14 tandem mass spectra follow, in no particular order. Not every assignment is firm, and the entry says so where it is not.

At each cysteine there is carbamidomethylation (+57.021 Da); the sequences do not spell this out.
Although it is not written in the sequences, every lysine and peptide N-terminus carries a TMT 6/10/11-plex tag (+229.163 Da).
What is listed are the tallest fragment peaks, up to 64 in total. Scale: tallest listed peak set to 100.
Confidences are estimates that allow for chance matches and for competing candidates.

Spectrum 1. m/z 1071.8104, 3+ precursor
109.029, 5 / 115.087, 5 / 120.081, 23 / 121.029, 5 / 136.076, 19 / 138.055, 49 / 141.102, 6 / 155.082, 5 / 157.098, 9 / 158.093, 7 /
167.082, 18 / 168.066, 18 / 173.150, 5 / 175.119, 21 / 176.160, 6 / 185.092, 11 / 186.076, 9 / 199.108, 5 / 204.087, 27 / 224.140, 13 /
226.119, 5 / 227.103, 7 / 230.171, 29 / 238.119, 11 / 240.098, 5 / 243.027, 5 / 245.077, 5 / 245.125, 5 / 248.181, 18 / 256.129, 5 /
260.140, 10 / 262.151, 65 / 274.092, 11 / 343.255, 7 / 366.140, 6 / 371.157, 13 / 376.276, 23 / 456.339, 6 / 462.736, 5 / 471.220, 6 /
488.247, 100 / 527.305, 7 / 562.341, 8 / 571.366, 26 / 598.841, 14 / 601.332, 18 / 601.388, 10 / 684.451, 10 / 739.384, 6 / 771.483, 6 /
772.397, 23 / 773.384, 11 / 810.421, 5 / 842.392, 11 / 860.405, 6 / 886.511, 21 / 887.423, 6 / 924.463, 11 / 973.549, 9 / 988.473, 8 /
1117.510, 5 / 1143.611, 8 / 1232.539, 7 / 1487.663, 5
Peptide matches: unidentified

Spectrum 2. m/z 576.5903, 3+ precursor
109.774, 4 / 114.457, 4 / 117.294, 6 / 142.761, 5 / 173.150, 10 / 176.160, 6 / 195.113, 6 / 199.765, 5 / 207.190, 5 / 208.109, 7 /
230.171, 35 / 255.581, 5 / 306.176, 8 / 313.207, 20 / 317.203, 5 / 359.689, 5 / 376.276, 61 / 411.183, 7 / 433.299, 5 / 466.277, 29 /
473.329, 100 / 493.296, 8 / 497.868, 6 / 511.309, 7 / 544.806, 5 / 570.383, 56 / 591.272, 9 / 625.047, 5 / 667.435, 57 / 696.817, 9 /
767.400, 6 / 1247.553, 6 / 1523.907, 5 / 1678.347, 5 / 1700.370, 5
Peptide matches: {"SRS(+79.97)SS(+79.97)S(+79.97)PPPK": "less likely", "SRS(+79.97)S(+79.97)SS(+79.97)PPPK": "less likely", "SRSS(+79.97)S(+79.97)S(+79.97)PPPK": "less likely", "SRS(+79.97)S(+79.97)S(+79.97)SPPPK": "less likely"}
Interpreted peaks for the leading candidate:
376.276,y1
473.329,y2
570.383,y3
667.435,y4
317.203,b1
195.113,int PP
230.171,intact tag

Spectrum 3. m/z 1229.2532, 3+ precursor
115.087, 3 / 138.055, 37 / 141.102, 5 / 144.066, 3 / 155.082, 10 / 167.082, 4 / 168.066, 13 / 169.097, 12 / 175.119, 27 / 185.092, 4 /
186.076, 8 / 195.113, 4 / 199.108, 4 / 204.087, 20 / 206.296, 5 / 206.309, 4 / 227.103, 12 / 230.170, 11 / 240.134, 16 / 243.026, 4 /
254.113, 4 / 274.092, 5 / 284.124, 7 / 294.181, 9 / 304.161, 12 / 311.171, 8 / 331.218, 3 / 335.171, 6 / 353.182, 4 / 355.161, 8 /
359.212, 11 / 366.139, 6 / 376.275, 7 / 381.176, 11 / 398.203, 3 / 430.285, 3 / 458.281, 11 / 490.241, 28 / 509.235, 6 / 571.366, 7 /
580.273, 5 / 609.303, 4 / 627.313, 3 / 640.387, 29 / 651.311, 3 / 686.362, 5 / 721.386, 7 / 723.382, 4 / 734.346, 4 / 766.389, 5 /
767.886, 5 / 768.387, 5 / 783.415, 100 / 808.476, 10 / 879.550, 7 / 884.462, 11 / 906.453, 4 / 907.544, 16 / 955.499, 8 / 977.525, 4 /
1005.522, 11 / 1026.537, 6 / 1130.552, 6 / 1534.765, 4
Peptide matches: not identified

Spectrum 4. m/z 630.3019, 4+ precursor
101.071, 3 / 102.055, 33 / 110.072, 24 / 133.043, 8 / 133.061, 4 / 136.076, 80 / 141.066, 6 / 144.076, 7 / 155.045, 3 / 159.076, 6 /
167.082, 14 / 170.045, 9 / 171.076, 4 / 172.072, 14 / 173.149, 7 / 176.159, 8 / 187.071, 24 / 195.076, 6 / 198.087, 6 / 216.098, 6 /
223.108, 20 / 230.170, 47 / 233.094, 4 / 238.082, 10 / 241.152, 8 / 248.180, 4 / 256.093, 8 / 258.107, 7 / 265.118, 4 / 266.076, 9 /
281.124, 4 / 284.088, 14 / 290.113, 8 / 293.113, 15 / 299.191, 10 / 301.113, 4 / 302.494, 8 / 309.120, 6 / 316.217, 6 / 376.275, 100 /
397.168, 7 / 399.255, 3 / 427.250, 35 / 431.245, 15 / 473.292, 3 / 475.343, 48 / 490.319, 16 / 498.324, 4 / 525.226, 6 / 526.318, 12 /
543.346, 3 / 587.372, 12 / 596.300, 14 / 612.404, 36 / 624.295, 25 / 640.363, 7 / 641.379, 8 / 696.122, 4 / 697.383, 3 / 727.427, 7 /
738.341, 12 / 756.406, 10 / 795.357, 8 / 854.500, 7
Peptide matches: {"S(+79.97)QVNGEAGSYEMTNQHVK with an M+1 precursor": "almost certain"}
Interpreted peaks:
376.275,y1
475.343,y2
612.404,y3
854.500,y5
397.168,b1
525.226,b2
624.295,b3
738.341,b4
795.357,b5
427.250,b2-H3PO4
526.318,b3-H3PO4
640.363,b4-H3PO4
697.383,b5-H3PO4
596.300,a3
144.076,int NG-CO
159.076,int GE-CO
172.072,int NG
187.071,int GE
198.087,int TN-H2O
216.098,int TN
233.094,int MT
258.107,int GEA
265.118,int YE-CO
293.113,int YE
301.113,int NGE
101.071,immonium Q
102.055,immonium E
110.072,immonium H
136.076,immonium Y
230.170,intact tag

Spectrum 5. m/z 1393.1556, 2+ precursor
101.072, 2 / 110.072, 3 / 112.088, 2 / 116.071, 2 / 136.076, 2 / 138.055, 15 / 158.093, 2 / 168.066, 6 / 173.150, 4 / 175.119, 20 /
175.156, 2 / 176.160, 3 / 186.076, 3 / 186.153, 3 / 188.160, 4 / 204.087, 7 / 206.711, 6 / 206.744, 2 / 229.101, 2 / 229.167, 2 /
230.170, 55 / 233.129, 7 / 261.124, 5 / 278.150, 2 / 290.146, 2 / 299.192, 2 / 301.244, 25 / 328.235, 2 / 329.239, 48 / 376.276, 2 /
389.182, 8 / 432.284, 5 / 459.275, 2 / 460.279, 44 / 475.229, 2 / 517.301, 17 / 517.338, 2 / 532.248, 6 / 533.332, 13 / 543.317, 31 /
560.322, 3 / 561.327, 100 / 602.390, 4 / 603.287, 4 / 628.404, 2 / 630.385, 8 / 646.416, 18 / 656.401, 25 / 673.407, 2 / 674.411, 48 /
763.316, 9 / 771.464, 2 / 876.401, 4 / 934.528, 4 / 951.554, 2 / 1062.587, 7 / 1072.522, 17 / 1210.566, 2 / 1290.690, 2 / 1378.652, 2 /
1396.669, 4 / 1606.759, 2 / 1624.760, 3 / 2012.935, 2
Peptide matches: unassigned

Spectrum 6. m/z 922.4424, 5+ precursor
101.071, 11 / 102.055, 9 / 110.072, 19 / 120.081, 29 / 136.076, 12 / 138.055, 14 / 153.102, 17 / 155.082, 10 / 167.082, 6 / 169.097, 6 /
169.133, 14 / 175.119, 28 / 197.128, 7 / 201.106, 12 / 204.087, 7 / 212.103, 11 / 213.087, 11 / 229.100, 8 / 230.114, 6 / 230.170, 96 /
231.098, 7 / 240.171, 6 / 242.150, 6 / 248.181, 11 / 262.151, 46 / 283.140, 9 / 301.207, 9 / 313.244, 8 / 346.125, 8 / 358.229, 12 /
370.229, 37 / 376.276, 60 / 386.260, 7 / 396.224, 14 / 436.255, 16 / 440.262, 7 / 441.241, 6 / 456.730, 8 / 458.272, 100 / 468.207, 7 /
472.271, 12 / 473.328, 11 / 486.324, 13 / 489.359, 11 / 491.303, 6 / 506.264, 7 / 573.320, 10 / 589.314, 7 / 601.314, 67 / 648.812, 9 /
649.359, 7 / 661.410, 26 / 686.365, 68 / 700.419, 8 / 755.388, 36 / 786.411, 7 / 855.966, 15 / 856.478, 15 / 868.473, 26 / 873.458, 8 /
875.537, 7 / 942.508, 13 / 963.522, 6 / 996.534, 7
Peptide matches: unknown

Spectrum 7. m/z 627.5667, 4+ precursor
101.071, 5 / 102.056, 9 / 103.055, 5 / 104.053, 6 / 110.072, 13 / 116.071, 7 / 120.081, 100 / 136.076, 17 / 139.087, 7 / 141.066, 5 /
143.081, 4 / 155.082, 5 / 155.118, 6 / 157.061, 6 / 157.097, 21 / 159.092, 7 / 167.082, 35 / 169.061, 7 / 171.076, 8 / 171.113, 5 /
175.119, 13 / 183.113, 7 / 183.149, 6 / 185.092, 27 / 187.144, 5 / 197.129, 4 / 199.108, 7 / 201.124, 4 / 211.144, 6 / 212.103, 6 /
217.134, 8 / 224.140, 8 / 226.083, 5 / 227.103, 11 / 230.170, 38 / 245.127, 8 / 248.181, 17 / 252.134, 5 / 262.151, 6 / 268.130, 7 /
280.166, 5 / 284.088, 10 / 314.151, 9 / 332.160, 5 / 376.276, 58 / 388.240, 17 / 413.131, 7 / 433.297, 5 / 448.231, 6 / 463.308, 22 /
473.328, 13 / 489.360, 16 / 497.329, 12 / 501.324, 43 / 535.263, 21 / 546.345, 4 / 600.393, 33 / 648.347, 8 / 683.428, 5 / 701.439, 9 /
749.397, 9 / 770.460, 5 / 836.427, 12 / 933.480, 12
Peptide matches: unknown

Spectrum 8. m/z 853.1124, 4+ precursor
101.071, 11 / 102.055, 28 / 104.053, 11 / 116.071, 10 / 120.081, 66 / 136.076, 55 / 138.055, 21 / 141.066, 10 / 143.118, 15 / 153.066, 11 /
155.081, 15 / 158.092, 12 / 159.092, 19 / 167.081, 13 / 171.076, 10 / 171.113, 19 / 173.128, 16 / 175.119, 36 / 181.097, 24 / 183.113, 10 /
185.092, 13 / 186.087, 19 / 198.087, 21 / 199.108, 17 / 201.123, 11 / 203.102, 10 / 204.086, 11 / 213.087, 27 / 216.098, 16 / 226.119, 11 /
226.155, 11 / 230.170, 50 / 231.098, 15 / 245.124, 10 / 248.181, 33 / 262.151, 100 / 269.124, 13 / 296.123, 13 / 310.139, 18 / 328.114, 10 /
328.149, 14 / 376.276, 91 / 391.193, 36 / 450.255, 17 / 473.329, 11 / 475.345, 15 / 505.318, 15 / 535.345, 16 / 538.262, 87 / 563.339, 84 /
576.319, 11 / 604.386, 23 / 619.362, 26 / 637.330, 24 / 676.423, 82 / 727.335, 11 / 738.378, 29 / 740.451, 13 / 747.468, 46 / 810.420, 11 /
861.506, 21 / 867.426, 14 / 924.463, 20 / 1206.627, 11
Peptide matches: no confident match

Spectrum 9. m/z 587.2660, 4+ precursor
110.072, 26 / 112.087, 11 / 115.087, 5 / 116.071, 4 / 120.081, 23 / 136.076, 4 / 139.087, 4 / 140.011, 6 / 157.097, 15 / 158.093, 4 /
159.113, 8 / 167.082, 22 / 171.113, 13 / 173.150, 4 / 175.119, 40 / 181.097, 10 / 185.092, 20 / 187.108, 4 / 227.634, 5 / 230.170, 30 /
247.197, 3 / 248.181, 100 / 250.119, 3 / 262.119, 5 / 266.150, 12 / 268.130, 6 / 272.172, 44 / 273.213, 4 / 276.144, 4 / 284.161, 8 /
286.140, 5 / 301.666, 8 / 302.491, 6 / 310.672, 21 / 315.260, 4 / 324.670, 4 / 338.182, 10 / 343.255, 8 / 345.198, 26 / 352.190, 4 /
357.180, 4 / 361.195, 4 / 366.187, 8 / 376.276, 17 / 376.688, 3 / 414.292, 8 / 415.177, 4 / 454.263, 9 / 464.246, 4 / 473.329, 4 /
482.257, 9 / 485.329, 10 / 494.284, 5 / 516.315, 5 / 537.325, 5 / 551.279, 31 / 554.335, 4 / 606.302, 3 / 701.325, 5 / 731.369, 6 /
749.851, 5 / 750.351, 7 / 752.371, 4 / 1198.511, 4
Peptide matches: unassigned

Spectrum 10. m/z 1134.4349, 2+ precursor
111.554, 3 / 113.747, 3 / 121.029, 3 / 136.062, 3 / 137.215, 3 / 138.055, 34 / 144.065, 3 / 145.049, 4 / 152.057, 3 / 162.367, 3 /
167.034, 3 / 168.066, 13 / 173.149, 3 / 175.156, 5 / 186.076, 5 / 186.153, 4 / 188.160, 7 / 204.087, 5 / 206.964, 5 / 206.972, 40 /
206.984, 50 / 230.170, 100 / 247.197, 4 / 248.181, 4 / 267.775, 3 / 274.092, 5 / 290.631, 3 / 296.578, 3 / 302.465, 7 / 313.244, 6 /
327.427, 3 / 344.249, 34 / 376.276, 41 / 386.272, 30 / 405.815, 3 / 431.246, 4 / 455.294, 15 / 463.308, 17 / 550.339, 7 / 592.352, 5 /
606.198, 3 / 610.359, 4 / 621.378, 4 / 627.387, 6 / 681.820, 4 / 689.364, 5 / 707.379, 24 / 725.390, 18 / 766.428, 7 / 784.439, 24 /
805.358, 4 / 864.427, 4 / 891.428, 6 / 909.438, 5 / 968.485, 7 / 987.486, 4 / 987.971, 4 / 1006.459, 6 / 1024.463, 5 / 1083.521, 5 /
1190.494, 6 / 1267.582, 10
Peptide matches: {"RS(+79.97)HDS(+79.97)DDS(+79.97)DYASSK": "highly likely"}
Interpreted peaks:
376.276,y1
463.308,y2
550.339,y3
621.378,y4
784.439,y5
386.272,b1
805.358,b4
766.428,y5-H2O
968.485,y7-H3PO4
1083.521,y8-H3PO4
455.294,b2-H3PO4
592.352,b3-H3PO4
707.379,b4-H3PO4
230.170,intact tag

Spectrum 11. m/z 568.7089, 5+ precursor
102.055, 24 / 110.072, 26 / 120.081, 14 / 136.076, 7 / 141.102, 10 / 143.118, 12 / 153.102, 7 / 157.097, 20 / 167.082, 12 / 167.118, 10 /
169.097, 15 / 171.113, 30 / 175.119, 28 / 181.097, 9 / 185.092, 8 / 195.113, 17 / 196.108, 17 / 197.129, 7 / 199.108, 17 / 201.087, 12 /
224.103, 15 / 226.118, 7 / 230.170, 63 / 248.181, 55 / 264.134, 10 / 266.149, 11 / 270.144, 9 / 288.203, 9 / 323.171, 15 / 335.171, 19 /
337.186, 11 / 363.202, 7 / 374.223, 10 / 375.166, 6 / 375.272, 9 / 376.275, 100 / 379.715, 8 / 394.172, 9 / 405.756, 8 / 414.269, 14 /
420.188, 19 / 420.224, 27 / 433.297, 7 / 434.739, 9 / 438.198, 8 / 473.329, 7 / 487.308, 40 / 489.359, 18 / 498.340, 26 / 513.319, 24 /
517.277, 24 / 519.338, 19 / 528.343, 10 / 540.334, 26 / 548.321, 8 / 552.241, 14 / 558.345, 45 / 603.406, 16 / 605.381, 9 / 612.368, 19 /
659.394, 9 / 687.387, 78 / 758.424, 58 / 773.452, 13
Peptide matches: no confident match

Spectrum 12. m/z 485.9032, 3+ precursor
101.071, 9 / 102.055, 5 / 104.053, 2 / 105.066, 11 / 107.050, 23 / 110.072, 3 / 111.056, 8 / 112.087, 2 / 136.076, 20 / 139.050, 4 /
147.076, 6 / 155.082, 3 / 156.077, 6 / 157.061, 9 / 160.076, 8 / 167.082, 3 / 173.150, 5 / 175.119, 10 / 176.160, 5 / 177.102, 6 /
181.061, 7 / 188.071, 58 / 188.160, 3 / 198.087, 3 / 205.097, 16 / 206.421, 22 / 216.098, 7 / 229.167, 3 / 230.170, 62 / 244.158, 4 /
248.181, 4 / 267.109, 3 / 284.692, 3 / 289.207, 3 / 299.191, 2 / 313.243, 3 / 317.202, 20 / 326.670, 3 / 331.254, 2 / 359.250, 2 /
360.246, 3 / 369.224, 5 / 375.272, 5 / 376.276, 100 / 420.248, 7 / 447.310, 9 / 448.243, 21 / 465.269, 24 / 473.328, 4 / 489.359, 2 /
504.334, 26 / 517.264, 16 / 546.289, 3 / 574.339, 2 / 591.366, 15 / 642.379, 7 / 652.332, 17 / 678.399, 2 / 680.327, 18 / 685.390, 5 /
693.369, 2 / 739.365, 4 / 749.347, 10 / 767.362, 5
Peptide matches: {"SMS(+79.97)YSSQK": "highly likely"}
Interpreted peaks:
376.276,y1
504.334,y2
591.366,y3
678.399,y4
317.202,b1
448.243,b2
359.250,y1-NH3
244.158,y2-NH3²⁺
574.339,y3-NH3
517.264,b3-H3PO4
680.327,b4-H3PO4
767.362,b5-H3PO4
289.207,a1
420.248,a2
101.071,immonium Q
104.053,immonium M
136.076,immonium Y
230.170,intact tag

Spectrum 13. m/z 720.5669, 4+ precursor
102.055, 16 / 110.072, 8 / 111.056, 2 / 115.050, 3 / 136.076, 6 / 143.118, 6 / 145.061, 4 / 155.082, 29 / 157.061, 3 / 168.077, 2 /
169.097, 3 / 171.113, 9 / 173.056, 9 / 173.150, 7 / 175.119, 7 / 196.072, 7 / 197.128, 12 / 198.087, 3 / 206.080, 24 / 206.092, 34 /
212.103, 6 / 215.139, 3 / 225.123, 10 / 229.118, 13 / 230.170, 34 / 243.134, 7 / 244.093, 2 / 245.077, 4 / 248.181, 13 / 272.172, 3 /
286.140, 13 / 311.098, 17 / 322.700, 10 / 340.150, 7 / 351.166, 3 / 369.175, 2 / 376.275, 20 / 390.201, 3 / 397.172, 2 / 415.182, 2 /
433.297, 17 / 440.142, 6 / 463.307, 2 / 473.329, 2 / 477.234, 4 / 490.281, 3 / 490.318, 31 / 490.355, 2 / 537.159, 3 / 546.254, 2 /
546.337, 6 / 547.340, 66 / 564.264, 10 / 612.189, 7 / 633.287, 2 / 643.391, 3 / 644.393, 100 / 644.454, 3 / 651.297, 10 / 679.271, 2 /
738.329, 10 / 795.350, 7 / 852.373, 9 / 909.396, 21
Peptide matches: unidentified

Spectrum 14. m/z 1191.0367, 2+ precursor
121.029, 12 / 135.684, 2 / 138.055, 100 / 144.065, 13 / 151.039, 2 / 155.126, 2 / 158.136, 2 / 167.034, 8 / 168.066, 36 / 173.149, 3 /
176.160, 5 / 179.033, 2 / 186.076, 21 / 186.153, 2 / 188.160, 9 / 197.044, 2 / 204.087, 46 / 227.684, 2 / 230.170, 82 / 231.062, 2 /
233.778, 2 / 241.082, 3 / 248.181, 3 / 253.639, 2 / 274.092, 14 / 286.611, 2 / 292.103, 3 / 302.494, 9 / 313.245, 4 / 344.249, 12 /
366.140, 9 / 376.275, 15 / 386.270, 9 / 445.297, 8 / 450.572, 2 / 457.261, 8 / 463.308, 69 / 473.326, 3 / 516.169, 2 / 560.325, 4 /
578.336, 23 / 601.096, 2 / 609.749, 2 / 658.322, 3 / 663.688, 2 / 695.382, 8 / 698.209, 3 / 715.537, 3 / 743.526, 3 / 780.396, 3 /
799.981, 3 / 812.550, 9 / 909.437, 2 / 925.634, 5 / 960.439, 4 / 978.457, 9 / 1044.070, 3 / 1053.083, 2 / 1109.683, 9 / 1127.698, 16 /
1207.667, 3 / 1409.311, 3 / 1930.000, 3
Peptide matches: {"RKS(+79.97)LS(+79.97)DS(+79.97)ESDDSK": "almost certain"}
Interpreted peaks:
376.275,y1
463.308,y2
578.336,y3
780.396,y5
909.437,y6
386.270,b1
743.526,b2
445.297,y2-H2O
560.325,y3-H2O
978.457,y7-H3PO4
812.550,b3-H3PO4
925.634,b4-H3PO4
1207.667,b6-H3PO4
715.537,a2
230.170,intact tag

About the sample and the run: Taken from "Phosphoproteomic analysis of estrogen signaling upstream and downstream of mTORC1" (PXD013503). Material from Homo sapiens was analysed. Spectrometer: Q Exactive.